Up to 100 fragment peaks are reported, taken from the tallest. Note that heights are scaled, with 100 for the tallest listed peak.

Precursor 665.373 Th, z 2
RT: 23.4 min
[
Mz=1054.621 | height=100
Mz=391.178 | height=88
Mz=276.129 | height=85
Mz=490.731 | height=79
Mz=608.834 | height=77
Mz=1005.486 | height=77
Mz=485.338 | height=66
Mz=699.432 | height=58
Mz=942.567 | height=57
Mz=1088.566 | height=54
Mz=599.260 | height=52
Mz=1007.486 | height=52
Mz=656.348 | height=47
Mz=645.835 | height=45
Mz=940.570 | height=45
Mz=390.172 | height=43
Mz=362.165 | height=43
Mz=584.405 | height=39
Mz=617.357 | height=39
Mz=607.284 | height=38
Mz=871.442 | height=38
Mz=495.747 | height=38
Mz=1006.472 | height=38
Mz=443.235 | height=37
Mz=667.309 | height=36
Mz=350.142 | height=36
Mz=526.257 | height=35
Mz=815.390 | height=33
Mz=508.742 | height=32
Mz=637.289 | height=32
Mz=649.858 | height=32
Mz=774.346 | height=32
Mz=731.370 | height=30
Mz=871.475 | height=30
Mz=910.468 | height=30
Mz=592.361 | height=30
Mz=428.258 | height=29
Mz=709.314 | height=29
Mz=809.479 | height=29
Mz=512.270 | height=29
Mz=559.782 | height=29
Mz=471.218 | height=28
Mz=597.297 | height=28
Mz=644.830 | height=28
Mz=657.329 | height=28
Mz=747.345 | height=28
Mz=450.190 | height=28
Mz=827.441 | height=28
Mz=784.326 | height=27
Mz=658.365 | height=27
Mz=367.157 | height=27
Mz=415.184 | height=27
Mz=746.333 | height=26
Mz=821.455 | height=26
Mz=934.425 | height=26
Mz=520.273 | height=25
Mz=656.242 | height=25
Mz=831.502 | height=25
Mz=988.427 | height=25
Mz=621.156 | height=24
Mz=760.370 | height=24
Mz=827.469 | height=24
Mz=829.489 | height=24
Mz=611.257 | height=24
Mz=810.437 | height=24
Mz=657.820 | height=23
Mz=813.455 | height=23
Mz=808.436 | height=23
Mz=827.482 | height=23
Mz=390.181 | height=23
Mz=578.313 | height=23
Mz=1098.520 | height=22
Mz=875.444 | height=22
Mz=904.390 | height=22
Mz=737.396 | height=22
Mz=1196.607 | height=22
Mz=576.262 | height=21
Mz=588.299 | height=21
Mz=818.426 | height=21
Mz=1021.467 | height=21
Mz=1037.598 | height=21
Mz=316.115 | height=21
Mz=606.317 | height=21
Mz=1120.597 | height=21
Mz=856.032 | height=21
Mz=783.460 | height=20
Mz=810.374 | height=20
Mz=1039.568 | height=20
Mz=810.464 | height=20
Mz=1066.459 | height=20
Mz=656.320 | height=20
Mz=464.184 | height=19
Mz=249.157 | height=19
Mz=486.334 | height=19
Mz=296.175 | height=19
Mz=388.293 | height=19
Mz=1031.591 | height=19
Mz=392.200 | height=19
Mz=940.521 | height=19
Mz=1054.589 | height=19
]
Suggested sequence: FQNIQDVPLKK
Confidence in the match: almost certain
Competing matches: nothing close
Modifications: none | Chemical formula: C61H100N16O17 | Bonds covered: 7 of 10 | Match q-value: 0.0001 | Cleavage: one end was not made by the enzyme | Residues whose order the peaks leave open: F1-Q2, L9-K11
Fragment matches: 276.129 b2, 388.293 y3, 390.181 b3, 485.338 y4, 584.405 y5, 699.432 y6, 746.333 b6, 809.479 y7-H2O, 810.464 y7-NH3, 827.482 y7, 940.570 y8, 1037.598 y9-NH3, 1054.621 y9

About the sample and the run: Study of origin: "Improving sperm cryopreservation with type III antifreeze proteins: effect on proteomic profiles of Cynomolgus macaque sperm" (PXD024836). The sample: organism: Macaca fascicularis; material: sperm. Proteolytic enzyme: trypsin. Measured on timsTOF Pro.